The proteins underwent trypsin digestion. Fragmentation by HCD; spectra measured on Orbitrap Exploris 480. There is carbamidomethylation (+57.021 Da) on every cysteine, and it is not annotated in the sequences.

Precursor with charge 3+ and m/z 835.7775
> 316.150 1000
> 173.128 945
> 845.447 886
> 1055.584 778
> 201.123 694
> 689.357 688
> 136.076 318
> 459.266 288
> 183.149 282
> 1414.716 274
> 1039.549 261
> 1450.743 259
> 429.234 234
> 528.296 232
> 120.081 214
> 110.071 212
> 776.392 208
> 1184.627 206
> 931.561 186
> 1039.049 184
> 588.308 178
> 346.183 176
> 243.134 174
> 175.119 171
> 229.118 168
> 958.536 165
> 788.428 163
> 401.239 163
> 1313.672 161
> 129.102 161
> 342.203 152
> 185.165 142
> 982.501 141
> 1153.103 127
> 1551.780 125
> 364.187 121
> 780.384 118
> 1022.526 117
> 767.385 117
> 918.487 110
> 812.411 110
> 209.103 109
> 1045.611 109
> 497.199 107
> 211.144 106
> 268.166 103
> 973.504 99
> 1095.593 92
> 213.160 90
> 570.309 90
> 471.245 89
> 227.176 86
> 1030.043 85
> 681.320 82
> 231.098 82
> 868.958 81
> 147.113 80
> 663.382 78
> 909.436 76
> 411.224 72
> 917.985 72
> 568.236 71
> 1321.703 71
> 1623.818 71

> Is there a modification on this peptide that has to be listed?
None.

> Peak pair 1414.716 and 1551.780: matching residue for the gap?
Peak-to-peak difference 137.064; matches histidine (H), residue mass 137.059.

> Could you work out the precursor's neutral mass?
Mass (neutral) 2504.311 Da, computed as (m/z − 1.00728) × 3.

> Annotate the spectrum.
{"175.119": "y1 +R", "346.183": "y3 +GN", "459.266": "y4 +I", "588.308": "y5 +E", "689.357": "y6 +T", "788.428": "y7 +V", "845.447": "y8 +G", "958.536": "y9 +L", "1055.584": "y10 +P", "528.296": "y10++", "1184.627": "y11 +E", "1313.672": "y12 +E", "1414.716": "y13 +T", "1551.780": "y14 +H", "776.392": "y14++", "917.985": "y17++ +VLA", "982.501": "y18++ +E", "1039.049": "y19++ +L", "1095.593": "y20++ +I", "1153.103": "y21++ +D", "201.123": "b2 +SL", "316.150": "b3 +D", "429.234": "b4 +I", "1321.703": "b12", "1450.743": "b13 +E", "767.385": "y14-H2O++", "973.504": "y18-H2O++", "1030.043": "y19-H2O++", "411.224": "b4-H2O", "173.128": "a2", "401.239": "a4", "183.149": "PL-CO internal", "185.165": "VL-CO internal", "209.103": "AH internal", "211.144": "PL internal", "213.160": "VL internal", "227.176": "IL internal", "229.118": "LD internal", "231.098": "TE internal", "243.134": "LE internal", "268.166": "PLG internal", "342.203": "LDI internal", "471.245": "DILE internal", "497.199": "HTEE internal", "110.071": "immonium H", "918.487": "y17++ 13C", "1039.549": "y19++ 13C"}

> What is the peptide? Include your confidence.
SLDILEVLAHTEEPLGVTEIGNR
ID confidence: near certain

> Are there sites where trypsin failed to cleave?
None present.

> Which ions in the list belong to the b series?
b2, b3, b4, b12 and b13.

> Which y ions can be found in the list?
y1, y3, y4, y5, y6, y7, y8, y9, y10, y11, y12, y13, y14, y17, y18, y19, y20 and y21.